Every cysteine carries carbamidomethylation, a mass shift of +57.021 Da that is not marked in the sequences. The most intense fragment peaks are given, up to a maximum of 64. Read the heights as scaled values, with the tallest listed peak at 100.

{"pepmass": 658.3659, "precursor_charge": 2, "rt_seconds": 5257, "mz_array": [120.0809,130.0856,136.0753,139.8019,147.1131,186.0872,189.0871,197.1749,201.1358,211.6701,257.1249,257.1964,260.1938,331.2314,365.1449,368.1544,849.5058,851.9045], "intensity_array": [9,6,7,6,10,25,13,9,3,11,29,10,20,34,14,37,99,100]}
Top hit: (pyro)-QAGQVEYLLALK, strong
Error: -0.8 ppm
Matched intensity: 60%
Cleavages seen: 5 of 11
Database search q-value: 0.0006
Protein's organism: Chlamydomonas reinhardtii
Observed mass: 1314.717 Da
Stretches of unproven order: Q1-Q4, E6-L9
Ions assigned:
147.1131 → y1 +K
260.1938 → y2 +L
331.2314 → y3 +A
849.5058 → y7
368.1544 → b4
130.0856 → y1-NH3
186.0872 → int. GQ
257.1249 → int. AGQ
136.0753 → immonium Y

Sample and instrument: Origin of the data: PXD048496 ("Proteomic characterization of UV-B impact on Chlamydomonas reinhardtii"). The sample derives from Chlamydomonas reinhardtii. Sample conditions: material: cells, membrane-enriched pellet; treatment: UV-B; time: 16 h; medium: High Salt Medium. Protease: trypsin. Instrument: Q Exactive HF.